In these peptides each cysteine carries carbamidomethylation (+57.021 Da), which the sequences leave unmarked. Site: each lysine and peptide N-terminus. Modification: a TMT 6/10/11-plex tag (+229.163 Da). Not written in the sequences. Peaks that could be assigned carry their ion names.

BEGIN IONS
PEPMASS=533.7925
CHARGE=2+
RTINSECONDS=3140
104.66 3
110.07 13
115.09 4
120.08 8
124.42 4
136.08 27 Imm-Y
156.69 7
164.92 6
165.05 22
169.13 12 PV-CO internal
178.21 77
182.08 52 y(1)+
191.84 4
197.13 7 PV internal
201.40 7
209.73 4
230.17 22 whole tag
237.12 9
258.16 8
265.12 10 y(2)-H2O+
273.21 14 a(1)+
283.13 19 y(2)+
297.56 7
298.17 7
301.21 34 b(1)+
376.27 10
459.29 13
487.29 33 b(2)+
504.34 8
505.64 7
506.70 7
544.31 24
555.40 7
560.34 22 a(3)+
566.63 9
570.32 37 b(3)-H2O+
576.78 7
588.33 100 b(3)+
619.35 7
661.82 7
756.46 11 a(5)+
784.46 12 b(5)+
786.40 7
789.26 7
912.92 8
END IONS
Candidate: AWTPVTY
Match confidence: probable
Mods: only the fixed ones
Chemical formula: C49[13C]4H76N9[15N]O13
Mass error: +0.6 ppm
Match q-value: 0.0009
Organism: Mus musculus
Measured neutral mass: 1065.570 Da
Cleavage: one end was not made by the enzyme

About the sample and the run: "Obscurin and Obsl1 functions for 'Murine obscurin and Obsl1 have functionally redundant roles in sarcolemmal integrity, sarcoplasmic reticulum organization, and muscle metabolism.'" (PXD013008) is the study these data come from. The sample under study is from Mus musculus. Recorded for this sample: run type: fraction series; material: tibialis anterior muscle. For digestion, trypsin was used. Instrument = LTQ Orbitrap Elite; fragmentation = HCD.